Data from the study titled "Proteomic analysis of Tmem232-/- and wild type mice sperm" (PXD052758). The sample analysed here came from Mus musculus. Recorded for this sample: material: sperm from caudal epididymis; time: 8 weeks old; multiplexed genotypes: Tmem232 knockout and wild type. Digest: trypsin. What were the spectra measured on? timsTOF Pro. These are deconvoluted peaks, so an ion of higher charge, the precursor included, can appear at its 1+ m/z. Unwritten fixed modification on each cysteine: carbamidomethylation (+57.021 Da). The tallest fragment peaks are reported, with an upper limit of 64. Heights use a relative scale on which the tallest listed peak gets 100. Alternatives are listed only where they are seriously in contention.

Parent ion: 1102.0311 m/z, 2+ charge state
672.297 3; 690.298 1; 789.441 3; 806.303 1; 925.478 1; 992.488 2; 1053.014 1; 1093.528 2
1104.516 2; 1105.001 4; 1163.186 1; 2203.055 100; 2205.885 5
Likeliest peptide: KLFCSADAVCFDVDSTVIR
How sure: 0.60
Assignments: 2203.055 = p; 789.441 = y7; 992.488 = b9; 1093.528 = p-NH3++